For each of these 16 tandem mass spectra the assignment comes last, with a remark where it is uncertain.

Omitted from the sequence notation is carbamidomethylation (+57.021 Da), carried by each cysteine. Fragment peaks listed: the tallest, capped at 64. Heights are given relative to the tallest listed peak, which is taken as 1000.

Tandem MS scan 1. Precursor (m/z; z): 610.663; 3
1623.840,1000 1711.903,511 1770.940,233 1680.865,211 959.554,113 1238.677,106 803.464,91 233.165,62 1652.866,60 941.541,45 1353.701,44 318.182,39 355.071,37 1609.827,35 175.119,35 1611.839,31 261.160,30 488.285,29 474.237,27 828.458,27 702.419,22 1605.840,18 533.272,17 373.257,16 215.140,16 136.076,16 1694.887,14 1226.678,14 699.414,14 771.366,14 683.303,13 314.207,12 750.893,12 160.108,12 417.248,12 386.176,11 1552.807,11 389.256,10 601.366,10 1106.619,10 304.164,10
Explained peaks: none
Best candidate: unidentified

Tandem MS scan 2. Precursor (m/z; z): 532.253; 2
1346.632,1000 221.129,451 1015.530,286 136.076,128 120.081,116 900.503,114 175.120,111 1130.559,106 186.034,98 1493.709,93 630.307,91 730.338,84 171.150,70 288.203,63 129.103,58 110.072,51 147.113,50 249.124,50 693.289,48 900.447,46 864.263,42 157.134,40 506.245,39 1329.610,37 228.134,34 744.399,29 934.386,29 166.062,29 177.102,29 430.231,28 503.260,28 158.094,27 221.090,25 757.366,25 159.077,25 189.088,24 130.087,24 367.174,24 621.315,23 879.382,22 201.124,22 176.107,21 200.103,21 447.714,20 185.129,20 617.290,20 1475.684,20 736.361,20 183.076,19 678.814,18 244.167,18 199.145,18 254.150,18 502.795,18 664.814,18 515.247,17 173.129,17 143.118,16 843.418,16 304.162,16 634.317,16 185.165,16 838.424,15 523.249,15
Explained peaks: y_1 at 147.11; y_4 at 430.23; y_7 at 730.34; y_8 at 843.42; y_9 at 900.45; b_2 at 221.09; y_1-18 at 129.10; y_1-17 at 130.09; precursor-18^2+ at 523.25; imm Y at 136.08
Best candidate: YGIGQDGPEK
Confidence: likely

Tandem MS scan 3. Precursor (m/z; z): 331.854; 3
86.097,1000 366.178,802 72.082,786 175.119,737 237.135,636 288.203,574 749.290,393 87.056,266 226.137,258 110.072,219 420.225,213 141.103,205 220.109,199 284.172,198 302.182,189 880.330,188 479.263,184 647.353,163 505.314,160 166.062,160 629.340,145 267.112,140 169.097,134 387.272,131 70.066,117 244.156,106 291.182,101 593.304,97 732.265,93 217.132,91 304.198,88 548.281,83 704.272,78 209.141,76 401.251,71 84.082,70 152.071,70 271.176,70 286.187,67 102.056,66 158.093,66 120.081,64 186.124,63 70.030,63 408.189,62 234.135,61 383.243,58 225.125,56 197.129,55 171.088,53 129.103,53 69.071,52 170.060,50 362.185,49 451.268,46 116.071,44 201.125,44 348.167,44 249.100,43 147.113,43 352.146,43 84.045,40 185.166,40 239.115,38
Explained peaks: none
Best candidate: none found

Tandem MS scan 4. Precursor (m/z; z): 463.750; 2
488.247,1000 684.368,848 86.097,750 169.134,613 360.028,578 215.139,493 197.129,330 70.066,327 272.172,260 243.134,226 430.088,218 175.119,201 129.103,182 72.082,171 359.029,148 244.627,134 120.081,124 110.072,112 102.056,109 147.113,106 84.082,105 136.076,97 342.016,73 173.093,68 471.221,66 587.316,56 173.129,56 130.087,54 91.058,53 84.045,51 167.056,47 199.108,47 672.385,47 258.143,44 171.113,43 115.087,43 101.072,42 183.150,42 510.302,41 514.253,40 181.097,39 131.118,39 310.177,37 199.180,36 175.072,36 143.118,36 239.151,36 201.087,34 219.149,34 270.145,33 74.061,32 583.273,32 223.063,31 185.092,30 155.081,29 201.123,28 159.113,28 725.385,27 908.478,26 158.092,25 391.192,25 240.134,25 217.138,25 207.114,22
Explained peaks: y_1 at 175.12; y_3 at 391.19; y_4 at 488.25; y_4^2+ at 244.63; y_5 at 587.32; y_6 at 684.37; b_2 at 243.13; y_1-17 at 158.09; y_4-17 at 471.22; a_2 at 215.14; internal PV-28 at 169.13; internal PS at 185.09; internal PV at 197.13; imm P at 70.07; imm V at 72.08; imm E-18 at 84.05; imm L/I at 86.10; imm E at 102.06
Best candidate: LEPVPSER
Confidence: likely

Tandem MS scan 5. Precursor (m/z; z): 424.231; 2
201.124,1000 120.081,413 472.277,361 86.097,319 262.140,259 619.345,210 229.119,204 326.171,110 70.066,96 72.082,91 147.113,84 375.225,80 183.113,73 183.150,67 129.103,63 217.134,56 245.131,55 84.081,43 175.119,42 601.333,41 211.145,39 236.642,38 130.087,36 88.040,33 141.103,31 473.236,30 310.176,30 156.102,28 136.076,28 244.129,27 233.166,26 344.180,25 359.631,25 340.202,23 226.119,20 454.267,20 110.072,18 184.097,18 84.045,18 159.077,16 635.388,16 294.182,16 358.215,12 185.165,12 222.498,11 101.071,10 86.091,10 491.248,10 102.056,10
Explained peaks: y_1 at 147.11; y_2 at 262.14; y_3 at 375.23; y_4 at 472.28; y_4^2+ at 236.64; y_5 at 619.35; y_5^2+ at 310.18; b_2 at 229.12; b_4 at 473.24; y_1-18 at 129.10; y_1-17 at 130.09; y_2-18 at 244.13; y_4-18 at 454.27; y_5-18 at 601.33; a_1 at 88.04; a_2 at 201.12; internal PL-28 at 183.15; internal PL at 211.15; internal FP-28 at 217.13; internal FP at 245.13; internal PLD at 326.17; internal LFP at 358.22; imm P at 70.07; imm K-17 at 84.08; imm L/I at 86.10; imm F at 120.08
Best candidate: DLFPLDK
Confidence: likely

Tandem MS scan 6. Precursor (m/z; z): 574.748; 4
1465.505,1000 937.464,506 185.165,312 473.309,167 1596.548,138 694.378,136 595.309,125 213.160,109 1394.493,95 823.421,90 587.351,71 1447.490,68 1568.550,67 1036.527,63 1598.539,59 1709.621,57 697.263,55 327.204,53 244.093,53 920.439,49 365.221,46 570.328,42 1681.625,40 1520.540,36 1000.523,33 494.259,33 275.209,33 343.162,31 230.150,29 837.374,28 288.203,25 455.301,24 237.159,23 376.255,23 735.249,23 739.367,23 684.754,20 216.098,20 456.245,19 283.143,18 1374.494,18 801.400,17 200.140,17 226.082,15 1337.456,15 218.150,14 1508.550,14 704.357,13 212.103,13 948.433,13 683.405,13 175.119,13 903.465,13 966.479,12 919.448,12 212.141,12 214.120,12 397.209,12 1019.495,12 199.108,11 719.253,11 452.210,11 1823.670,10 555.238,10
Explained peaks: none
Best candidate: no reliable match

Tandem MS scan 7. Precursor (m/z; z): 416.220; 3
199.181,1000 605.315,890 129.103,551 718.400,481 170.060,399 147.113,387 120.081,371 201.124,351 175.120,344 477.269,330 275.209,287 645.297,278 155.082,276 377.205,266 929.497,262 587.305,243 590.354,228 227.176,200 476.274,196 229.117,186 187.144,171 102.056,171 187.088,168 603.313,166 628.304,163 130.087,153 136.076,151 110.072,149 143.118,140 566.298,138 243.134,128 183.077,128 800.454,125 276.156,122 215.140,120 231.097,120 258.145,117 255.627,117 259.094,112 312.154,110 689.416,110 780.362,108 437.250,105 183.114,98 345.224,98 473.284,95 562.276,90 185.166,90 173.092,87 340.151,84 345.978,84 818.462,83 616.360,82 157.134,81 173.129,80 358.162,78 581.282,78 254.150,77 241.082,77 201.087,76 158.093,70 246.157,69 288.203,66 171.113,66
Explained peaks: y_1 at 147.11; y_2 at 275.21; y_4 at 477.27; y_5 at 590.35; y_6 at 689.42; y_7 at 818.46; b_2 at 201.09; y_1-18 at 129.10; y_1-17 at 130.09; y_7-18 at 800.45; y_8-18 at 929.50; b_2-18 at 183.08; a_1 at 102.06; a_2 at 173.09
Best candidate: EAVEEVLSDKK
Confidence: probable
Calculated mass: 1245.6452 Da

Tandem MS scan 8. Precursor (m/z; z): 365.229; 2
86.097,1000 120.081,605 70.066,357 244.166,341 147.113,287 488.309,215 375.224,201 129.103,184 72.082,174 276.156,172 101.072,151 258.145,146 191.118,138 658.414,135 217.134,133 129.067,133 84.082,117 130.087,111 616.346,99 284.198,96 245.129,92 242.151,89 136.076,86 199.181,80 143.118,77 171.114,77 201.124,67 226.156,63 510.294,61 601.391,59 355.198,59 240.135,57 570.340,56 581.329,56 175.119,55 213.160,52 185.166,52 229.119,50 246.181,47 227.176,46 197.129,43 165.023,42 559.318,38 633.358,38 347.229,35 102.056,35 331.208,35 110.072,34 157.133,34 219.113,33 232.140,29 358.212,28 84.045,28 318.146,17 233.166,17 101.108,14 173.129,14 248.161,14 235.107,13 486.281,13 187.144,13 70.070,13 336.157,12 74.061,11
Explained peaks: y_1 at 147.11; y_2 at 276.16; y_3 at 375.22; y_4 at 488.31; y_5 at 601.39; y_6 at 658.41; b_2 at 129.07; b_3 at 242.15; y_1-18 at 129.10; y_1-17 at 130.09; y_2-18 at 258.15; a_2 at 101.07; internal GL-28 at 143.12; internal GL at 171.11; internal LV-28 at 185.17; internal LL-28 at 199.18; internal VE-28 at 201.12; internal LV at 213.16; internal LL at 227.18; internal VE at 229.12; internal GLL at 284.20; imm V at 72.08; imm E-18 at 84.05; imm K-17 at 84.08; imm L/I at 86.10; imm K at 101.11; imm E at 102.06
Best candidate: AGLLVEK
Confidence: probable
Calculated mass: 728.4432 Da

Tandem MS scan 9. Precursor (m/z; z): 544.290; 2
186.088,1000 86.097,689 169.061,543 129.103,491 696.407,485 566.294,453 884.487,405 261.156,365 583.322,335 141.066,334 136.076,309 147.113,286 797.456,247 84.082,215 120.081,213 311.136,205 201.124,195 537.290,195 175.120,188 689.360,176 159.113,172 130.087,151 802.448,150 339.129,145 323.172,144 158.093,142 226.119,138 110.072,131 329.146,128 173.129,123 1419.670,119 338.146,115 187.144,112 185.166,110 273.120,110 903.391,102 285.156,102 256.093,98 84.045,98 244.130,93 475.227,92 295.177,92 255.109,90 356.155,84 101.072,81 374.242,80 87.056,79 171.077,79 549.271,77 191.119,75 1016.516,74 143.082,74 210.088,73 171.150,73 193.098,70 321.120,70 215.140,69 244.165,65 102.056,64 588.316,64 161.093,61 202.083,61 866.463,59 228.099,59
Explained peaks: none
Best candidate: unassigned

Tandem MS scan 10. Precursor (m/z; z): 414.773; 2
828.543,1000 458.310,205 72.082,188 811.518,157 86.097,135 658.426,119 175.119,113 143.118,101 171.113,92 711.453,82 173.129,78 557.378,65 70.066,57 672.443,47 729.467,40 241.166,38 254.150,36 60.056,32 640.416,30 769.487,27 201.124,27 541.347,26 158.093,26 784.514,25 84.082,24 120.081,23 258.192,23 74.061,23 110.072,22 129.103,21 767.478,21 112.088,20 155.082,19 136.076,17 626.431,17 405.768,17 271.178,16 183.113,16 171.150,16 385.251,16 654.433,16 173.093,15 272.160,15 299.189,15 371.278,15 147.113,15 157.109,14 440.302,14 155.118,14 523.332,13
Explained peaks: y_1 at 175.12; y_6 at 672.44; b_4 at 440.30; b_5 at 541.35; b_5^2+ at 271.18; b_6 at 654.43; y_1-18 at 157.11; y_1-17 at 158.09; b_5-18 at 523.33; precursor-18^2+ at 405.77; precursor at 828.54; imm T at 74.06; imm L/I at 86.10; imm R-17 at 112.09
Best candidate: RLLGTLR
Confidence: unlikely
Runners-up: LGTLRLR (unlikely); LSALRIR (unlikely)
The fragments do not clearly separate these candidates.

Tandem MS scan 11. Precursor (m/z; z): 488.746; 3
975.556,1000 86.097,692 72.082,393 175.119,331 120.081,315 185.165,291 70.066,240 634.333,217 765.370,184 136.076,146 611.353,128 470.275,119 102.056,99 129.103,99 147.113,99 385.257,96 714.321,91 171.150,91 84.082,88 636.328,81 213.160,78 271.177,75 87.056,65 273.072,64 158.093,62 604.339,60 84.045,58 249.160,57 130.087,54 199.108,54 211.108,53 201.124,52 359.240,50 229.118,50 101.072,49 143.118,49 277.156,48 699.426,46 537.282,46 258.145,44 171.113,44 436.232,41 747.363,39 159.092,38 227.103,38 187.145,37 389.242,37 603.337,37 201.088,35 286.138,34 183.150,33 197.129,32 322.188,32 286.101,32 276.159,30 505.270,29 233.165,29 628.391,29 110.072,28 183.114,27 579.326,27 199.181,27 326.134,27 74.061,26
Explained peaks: none
Best candidate: no reliable match

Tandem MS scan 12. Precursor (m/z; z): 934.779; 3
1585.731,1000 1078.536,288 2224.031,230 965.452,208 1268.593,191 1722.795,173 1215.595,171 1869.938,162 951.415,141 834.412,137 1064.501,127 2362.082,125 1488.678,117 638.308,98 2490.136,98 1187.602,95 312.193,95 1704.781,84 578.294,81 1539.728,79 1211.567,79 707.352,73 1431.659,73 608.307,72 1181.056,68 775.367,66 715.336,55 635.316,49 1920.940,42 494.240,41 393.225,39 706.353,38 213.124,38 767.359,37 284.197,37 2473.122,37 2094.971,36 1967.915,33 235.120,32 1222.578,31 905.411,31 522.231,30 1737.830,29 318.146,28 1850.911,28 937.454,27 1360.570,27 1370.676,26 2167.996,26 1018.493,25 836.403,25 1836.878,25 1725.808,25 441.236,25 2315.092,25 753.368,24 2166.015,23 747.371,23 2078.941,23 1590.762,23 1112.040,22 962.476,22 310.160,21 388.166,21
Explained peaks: none
Best candidate: unidentified

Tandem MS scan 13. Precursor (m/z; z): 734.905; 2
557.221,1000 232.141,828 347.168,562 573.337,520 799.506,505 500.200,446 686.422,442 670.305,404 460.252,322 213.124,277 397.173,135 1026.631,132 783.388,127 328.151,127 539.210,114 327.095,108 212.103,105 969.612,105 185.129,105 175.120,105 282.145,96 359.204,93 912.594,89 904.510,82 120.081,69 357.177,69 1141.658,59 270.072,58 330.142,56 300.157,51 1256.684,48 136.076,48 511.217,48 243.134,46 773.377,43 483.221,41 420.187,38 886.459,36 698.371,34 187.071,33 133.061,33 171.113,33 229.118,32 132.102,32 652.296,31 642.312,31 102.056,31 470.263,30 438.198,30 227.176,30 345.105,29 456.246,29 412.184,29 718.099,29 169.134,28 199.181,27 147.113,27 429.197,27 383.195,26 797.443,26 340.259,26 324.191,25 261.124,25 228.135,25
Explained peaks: none
Best candidate: unknown

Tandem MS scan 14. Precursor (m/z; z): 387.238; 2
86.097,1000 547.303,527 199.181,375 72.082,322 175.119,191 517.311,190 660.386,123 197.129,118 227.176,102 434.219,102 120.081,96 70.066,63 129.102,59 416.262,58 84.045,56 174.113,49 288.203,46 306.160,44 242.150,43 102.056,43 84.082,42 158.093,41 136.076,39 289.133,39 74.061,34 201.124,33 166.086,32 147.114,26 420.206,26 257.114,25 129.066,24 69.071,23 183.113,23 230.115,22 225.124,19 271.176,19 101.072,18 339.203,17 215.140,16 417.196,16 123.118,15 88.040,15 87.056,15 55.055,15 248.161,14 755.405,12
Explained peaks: y_1 at 175.12; y_2 at 306.16; y_5 at 547.30; y_6 at 660.39; b_2 at 227.18; y_1-17 at 158.09; y_2-17 at 289.13; a_2 at 199.18; internal ALG at 242.15; imm L/I at 86.10
Best candidate: LIALGMR
Confidence: possible

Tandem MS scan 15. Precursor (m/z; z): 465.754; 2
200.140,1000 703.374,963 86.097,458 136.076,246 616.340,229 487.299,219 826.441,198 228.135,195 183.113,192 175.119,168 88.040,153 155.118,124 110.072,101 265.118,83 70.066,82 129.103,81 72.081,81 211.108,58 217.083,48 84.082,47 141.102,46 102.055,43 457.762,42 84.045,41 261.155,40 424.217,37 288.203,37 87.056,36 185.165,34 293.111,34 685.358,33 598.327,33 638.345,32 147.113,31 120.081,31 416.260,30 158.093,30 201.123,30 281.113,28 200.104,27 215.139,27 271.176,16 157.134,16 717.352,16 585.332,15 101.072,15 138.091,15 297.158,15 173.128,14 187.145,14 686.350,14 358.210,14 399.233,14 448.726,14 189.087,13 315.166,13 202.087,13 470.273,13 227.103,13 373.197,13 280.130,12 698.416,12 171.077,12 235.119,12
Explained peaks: none
Best candidate: unidentified

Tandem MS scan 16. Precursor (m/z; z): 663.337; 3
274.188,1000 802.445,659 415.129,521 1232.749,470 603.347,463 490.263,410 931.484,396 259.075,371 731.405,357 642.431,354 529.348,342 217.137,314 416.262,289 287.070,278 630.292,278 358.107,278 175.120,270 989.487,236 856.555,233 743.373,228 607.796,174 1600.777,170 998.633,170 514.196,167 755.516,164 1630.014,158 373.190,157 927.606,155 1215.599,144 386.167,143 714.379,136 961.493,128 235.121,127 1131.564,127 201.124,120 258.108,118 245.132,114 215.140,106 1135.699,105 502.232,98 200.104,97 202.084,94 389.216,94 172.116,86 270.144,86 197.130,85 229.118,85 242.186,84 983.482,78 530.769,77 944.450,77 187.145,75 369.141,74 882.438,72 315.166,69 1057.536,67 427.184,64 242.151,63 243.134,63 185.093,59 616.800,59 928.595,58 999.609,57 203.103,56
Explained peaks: none
Best candidate: not identified

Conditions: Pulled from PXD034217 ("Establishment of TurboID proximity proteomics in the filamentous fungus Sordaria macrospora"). Organism of origin: Sordaria macrospora. Digestion enzyme: trypsin. Acquired on Q Exactive HF. Peaks come from MaxQuant's processed lists, in which most multiply charged fragments are given as 1+.